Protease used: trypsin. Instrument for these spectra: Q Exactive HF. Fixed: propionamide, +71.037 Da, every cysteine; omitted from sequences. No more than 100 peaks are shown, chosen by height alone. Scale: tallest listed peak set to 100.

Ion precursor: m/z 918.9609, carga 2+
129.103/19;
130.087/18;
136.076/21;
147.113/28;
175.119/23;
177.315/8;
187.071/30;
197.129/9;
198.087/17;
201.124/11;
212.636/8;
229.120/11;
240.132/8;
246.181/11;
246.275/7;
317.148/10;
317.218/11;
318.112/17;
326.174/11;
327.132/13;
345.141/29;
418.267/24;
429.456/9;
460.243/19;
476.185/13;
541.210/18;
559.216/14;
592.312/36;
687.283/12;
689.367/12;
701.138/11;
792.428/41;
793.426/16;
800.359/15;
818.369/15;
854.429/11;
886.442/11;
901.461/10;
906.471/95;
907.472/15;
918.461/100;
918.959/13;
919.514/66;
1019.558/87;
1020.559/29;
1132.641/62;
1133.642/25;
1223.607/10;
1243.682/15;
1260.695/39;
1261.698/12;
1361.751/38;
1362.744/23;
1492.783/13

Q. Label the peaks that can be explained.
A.
  129.103 y1-H2O+
  130.087 y1-NH3+
  147.113 y1+
  187.071 int GE
  198.087 b3-H2O+
  201.124 int SL
  246.181 y2+
  317.148 a4+
  317.218 y3+
  318.112 int GEM
  327.132 b4-H2O+
  345.141 b4+
  418.267 y4+
  476.185 b5+
  559.216 b6-H2O+
  592.312 y5+
  687.283 b7-H2O+
  792.428 y7+
  793.426 y7+ M+1
  800.359 b8-H2O+
  818.369 b8+
  906.471 y8+
  907.472 y8+ M+1
  918.959 p++
  1019.558 y9+
  1020.559 y9+ M+1
  1132.641 y10+
  1133.642 y10+ M+1
  1243.682 y11-NH3+
  1260.695 y11+
  1261.698 y11+ M+1
  1361.751 y12+
  1362.744 y12+ M+1
  1492.783 y13+

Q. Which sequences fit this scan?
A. {"GTGEMTQLLNSLCTAVK": "secure, 99%"}

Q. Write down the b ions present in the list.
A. b4, b5 and b8.

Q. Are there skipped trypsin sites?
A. None present.

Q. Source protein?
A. Fructose-1,6-bisphosphatase 1 (FBP1, Q3SZB7), residues 27 to 43; number of other genes with the same peptide: 1.